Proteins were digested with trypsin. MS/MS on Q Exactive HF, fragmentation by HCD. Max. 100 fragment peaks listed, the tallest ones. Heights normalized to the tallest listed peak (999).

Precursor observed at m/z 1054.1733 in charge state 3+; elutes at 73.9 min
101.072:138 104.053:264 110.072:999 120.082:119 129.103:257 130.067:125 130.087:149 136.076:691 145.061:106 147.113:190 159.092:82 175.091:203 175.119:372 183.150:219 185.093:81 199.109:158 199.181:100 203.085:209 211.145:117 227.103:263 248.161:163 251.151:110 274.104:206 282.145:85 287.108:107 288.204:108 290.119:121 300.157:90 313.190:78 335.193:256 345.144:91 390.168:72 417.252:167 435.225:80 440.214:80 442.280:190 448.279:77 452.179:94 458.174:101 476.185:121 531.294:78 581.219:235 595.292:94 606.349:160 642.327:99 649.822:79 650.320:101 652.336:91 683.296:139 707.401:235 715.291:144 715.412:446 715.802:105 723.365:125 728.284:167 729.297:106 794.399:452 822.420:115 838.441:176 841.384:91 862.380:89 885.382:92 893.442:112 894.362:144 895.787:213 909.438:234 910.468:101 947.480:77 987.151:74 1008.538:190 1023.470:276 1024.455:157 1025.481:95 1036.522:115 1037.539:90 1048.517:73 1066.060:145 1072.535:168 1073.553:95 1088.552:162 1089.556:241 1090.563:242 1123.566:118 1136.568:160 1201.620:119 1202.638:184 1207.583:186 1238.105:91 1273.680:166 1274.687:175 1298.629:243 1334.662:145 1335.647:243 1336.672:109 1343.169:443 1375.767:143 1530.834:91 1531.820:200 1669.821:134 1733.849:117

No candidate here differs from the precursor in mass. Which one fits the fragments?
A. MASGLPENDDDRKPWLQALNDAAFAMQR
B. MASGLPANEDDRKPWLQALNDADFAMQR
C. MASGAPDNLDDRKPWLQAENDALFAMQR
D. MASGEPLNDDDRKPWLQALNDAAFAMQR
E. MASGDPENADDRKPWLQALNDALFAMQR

MASGEPLNDDDRKPWLQALNDAAFAMQR, choice D. Match counts for b and y ions: 15 for A, 4 for B, 6 for C, 17 for D and 5 for E.

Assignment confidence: near certain, 99%
Interpreted peaks:
- 101.072: Imm-Q
- 104.053: Imm-M
- 120.082: Imm-F
- 159.092: Imm-W
- 175.091: a2
- 175.119: y1
- 203.085: b2
- 274.104: int. SGE
- 290.119: b3
- 313.190: int. LQA
- 345.144: int. ASGE
- 440.214: int. PLND
- 458.174: b5-18
- 476.185: b5
- 595.292: y11-18^2
- 652.336: y5
- 723.365: y6
- 794.399: y7
- 909.438: y8
- 1008.538: y17^2
- 1023.470: y9
- 1048.517: precursor-17^3
- 1066.060: y18^2
- 1123.566: y19^2
- 1136.568: y10
- 1207.583: y11
- 1238.105: y21^2
- 1334.662: y23-17^2
- 1335.647: y12
- 1343.169: y23^2